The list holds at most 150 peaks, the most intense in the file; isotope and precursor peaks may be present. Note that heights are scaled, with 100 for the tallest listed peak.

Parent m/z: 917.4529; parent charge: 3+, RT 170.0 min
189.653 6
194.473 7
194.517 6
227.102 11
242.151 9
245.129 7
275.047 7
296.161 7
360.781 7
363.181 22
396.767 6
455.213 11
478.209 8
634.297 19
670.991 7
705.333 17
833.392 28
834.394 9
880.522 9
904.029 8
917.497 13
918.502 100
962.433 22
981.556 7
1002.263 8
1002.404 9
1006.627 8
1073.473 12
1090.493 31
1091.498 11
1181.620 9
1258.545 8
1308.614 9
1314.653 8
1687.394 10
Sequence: KIPELDALTMSYNAIQEGAAGVDMGR, 90%
Modified residues: none
Molecular formula: C117H192N32O40S2
Calculated monoisotopic mass: 2749.3415 Da
Intensity explained: 49%
Bonds covered: 9 of 25
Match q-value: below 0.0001
Measured neutral mass: 2749.337 Da
Fragment ions: [(1090.493, "y11"), (833.392, "y9"), (962.433, "y10"), (363.181, "y3"), (634.297, "y6"), (705.333, "y7"), (1073.473, "y11-NH3"), (227.102, "internal PE"), (455.213, "internal PELD"), (1091.498, "y11 isotope"), (1181.620, "b11-H2O"), (834.394, "y9 isotope"), (242.151, "internal IQ"), (880.522, "b8"), (478.209, "y4"), (981.556, "b9")]

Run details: Source species: Chlorobaculum tepidum TLS. Enzyme: trypsin. The experiment used HCD for fragmentation.